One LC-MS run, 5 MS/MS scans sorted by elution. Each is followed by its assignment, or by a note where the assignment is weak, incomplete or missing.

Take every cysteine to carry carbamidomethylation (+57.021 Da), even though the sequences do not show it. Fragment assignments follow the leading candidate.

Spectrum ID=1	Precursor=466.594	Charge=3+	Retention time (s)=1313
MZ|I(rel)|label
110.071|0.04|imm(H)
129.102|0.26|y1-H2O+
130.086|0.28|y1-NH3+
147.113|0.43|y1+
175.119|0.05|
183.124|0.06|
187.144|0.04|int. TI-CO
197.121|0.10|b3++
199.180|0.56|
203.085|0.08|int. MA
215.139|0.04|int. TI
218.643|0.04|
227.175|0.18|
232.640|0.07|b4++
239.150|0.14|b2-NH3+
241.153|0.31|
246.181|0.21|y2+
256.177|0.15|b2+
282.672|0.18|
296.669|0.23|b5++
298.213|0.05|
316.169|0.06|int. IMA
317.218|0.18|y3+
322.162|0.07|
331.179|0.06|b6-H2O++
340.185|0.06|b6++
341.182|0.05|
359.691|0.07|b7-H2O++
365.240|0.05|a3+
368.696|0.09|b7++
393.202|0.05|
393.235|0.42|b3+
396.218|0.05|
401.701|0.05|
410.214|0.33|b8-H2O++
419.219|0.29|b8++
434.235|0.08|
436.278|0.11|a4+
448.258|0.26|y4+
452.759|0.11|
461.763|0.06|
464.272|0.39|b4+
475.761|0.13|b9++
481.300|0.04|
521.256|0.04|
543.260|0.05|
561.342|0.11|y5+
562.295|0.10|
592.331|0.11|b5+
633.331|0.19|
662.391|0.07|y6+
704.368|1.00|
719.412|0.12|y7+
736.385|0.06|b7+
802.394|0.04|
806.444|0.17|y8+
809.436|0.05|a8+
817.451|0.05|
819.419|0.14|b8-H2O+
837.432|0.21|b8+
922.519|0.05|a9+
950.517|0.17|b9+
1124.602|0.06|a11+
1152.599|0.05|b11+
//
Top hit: VRHAQSGTIMAVK
Assignment confidence: secure
Alternatives: -

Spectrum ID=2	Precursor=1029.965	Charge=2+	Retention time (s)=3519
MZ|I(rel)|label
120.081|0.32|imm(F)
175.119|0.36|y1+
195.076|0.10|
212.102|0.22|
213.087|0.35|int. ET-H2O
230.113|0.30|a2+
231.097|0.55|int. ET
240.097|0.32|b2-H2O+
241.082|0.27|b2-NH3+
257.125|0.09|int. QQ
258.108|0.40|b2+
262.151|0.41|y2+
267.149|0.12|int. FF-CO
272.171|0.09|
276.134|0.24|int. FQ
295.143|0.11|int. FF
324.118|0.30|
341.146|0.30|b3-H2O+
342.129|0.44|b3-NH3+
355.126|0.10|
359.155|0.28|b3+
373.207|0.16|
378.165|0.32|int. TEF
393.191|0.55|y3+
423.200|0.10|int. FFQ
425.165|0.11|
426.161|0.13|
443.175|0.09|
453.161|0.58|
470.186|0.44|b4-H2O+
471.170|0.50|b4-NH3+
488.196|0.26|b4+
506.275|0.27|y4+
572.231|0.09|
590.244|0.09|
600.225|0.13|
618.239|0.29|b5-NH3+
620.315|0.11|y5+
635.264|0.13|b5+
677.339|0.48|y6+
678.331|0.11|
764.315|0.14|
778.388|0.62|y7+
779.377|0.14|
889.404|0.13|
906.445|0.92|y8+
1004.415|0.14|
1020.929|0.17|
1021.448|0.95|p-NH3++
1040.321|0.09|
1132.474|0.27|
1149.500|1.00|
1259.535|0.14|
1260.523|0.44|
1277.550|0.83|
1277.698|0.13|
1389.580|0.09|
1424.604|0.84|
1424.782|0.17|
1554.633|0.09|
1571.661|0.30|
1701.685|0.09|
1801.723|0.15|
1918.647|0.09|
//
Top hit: QETEFFQQN[Deamidated]QTGNIMSR
Assignment confidence: favoured
Alternatives: QETEFFQ[Deamidated]QNQTGNIMSR [outside chance]; QETEFFQQ[Deamidated]NQTGNIMSR [outside chance]
Too few site-determining ions to place the modification firmly.

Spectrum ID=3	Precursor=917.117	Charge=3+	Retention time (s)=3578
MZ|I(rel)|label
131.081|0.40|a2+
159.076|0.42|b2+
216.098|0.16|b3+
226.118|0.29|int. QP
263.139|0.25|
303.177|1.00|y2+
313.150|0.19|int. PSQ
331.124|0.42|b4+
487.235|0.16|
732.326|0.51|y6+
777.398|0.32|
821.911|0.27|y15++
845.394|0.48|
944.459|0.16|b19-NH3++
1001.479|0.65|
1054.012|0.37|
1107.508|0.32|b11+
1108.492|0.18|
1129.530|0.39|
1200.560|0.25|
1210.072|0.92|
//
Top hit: SAGDPSQPRPNPPTFAQGVINEADQR
Assignment confidence: probable
Alternatives: -

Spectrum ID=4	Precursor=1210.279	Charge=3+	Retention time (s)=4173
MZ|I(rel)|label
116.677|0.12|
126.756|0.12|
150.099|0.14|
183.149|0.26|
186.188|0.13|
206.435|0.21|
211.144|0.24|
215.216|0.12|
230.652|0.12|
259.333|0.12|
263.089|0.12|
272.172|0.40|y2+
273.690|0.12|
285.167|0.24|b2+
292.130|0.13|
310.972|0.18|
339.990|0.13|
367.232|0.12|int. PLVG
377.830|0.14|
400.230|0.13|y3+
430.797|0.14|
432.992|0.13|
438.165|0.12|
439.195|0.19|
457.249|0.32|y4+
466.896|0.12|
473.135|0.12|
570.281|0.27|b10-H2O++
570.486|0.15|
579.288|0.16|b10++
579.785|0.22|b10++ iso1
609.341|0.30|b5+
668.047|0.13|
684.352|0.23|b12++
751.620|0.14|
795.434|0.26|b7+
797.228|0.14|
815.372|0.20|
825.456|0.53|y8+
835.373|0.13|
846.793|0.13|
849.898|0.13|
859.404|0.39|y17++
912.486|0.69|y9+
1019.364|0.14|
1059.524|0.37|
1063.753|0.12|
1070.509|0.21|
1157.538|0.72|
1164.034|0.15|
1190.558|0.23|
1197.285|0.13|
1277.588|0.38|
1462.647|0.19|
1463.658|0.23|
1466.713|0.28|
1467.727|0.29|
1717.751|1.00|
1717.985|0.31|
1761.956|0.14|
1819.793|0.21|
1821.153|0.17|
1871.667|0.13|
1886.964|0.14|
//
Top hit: RQPNISVM[Oxidation]QSPLVGVTSTPGTGQSMFSPASIGQPR
Assignment confidence: probable
Alternatives: -

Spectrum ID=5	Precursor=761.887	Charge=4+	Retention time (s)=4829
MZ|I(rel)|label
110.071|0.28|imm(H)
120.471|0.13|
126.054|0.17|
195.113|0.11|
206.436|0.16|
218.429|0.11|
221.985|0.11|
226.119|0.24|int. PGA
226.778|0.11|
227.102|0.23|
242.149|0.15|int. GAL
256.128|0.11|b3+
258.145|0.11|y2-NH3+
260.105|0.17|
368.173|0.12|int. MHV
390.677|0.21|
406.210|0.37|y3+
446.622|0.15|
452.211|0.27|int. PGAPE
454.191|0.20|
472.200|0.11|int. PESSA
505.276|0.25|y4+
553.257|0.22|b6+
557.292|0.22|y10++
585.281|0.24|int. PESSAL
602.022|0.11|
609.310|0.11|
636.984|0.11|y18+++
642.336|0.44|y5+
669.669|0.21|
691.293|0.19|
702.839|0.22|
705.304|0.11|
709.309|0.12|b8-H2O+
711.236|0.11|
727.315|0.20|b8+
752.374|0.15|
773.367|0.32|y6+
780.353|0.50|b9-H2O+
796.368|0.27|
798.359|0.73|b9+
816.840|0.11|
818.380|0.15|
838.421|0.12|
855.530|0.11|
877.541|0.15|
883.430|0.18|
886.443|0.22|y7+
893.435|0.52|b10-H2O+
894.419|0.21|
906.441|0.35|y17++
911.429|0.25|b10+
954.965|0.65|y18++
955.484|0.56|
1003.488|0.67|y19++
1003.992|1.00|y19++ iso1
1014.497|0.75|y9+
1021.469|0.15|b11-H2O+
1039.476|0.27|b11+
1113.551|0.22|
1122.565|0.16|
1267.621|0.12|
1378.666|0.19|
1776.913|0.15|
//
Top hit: TPGAPESSALQPPPQSSEGLVGALMHVMQK
Assignment confidence: probable
Alternatives: -

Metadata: This one is from Homo sapiens. Sample conditions: clinical group: histologically normal; time: adult; material: CD8+ T cells; extract: basic reversed-phase peptide fractionation; method: basic reversed-phase fractionation, LTQ Orbitrap Elite; fraction: 05. The enzyme used for digestion was trypsin. The method of fragmentation was HCD.